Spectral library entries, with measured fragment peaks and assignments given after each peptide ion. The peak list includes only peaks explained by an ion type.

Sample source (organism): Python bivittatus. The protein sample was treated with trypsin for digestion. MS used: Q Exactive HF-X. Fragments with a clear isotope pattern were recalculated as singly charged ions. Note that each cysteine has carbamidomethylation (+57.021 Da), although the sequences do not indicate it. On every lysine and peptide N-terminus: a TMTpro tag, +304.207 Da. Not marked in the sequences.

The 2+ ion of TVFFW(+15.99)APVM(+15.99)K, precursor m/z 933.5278
(730.479, 100) <y4-CH4SO>;(652.399, 74) <b3>;(451.320, 74) <y1>;(799.468, 61) <b4>;(406.262, 52) <b1>;(505.331, 51) <b2>;(794.477, 51) <y4>;(1072.579, 50) <b6>;(1001.542, 50) <b5>;(534.357, 37) <y2-CH4SO>
(305.215, 34) <intact tag>;(771.473, 29) <a4>;(801.515, 29) <y5-CH4SO>;(624.404, 18) <a3>;(120.081, 17) <immonium F>;(598.357, 13) <y2>;(477.335, 13) <a2>;(865.516, 13) <y5>;(1150.657, 11) <y7-CH4SO>;(1268.698, 10) <b8>
(1297.729, 10) <y8-CH4SO>;(680.394, 10) <y3-NH3>;(1054.567, 9) <b6-H2O>;(487.320, 9) <b2-H2O>;(973.545, 8) <a5>;(1240.702, 8) <a8>;(1044.589, 7) <a6>;(378.267, 6) <a1>;(1214.655, 6) <y7>
Conf.: 90%

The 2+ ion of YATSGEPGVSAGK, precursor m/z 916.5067
(1832.004, 100) <parent>;(919.553, 61) <y7>;(913.459, 45) <b6>;(468.278, 26) <b1>;(666.411, 24) <y4>;(508.342, 19) <y2>;(539.315, 16) <b2>;(640.363, 12) <b3>;(579.379, 11) <y3>;(305.214, 10) <intact tag>
(451.320, 9) <y1>;(1166.602, 9) <b9>;(885.464, 9) <a6>;(440.283, 9) <a1>;(727.395, 7) <b4>;(784.416, 7) <b5>;(1192.650, 7) <y10>;(1105.617, 6) <y9>;(1364.735, 6) <y12>;(1293.698, 6) <y11>
(1067.532, 5) <b8>;(822.501, 4) <y6>;(1253.633, 4) <b10>;(1138.606, 3) <a9>;(1324.670, 3) <b11>;(765.480, 3) <y5>;(1048.595, 2) <y8>;(709.384, 2) <b4-H2O>;(901.545, 2) <y7-H2O>;(612.368, 2) <a3>
(511.320, 2) <a2>;(1381.693, 2) <b12>;(1030.584, 2) <y8-H2O>;(1306.658, 2) <b11-H2O>;(1235.622, 1) <b10-H2O>;(1010.515, 1) <b7>;(766.405, 1) <b5-H2O>;(622.352, 1) <b3-H2O>;(460.280, 1) <y7++>;(895.446, 1) <b6-H2O>
Conf.: 99%

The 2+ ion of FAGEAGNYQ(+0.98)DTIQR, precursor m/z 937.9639
(1874.921, 100) <parent>;(517.309, 30) <y4>;(452.283, 15) <b1>;(1423.646, 13) <y13>;(1166.546, 10) <y10>;(175.119, 9) <y1>;(1352.609, 9) <y12>;(709.384, 9) <b4>;(305.214, 7) <intact tag>;(523.320, 7) <b2>
(1358.620, 6) <b10>;(632.336, 6) <y5>;(424.288, 6) <a1>;(951.486, 5) <b7>;(286.151, 5) <y2-NH3>;(780.422, 5) <b5>;(1095.507, 4) <y9>;(1114.548, 4) <b8>;(837.443, 3) <b6>;(580.342, 3) <b3>
(681.389, 3) <a4>;(924.443, 2) <y7>;(1243.591, 2) <b9>;(1295.584, 2) <y11>;(303.177, 2) <y2>;(416.262, 2) <y3>;(136.076, 2) <immonium Y>;(1459.666, 2) <b11>;(495.325, 2) <a2>;(1021.460, 1) <y8-NH3>
Conf.: 99%

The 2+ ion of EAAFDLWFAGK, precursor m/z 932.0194
(1863.026, 100) <parent>;(838.426, 71) <b5>;(951.511, 45) <b6>;(726.447, 37) <y4>;(508.342, 36) <y2>;(579.379, 32) <y3>;(434.257, 31) <b1>;(451.320, 30) <y1>;(912.527, 27) <y5>;(1137.590, 27) <b7>
(576.331, 26) <b3>;(305.214, 21) <intact tag>;(1025.610, 20) <y6>;(505.294, 20) <b2>;(1284.659, 17) <b8>;(1109.595, 13) <a7>;(723.400, 12) <b4>;(1355.695, 12) <b9>;(120.081, 10) <immonium F>;(1140.638, 9) <y7>
(1287.707, 7) <y8>;(1429.780, 6) <y10>;(406.262, 5) <a1>;(159.092, 5) <immonium W>;(1256.666, 5) <a8>;(695.407, 4) <a4>;(1358.746, 4) <y9>;(548.337, 4) <a3>
Conf.: 99%

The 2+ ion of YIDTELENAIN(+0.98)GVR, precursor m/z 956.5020
(331.209, 100) <y3>;(1911.998, 65) <parent>;(446.236, 34) <y4>;(468.278, 21) <b1>;(1216.617, 21) <y11>;(175.119, 21) <y1>;(696.389, 17) <b3>;(926.480, 14) <b5>;(1353.685, 10) <b9>;(305.214, 10) <intact tag>
(1444.728, 9) <y13>;(744.401, 8) <y7>;(429.209, 8) <y4-NH3>;(1331.644, 8) <y12>;(1168.606, 8) <b7>;(1039.564, 8) <b6>;(440.283, 8) <a1>;(581.362, 7) <b2>;(1282.649, 7) <b8>;(1581.798, 6) <b11>
(986.527, 6) <y9>;(158.092, 5) <y1-NH3>;(428.226, 4) <y4-H2O>;(797.437, 4) <b4>;(314.182, 3) <y3-NH3>;(727.374, 2) <y7-NH3>;(1466.770, 2) <b10>;(630.357, 2) <y6>;(873.444, 2) <y8>;(898.485, 2) <a5>
(112.087, 2) <immonium R-NH3>;(157.097, 2) <internal GV>;(136.076, 2) <immonium Y>;(559.320, 2) <y5>;(272.124, 2) <internal N(+0.98)GV>;(1115.567, 2) <y10>;(274.188, 2) <y2>;(553.367, 1) <a2>
Conf.: 99%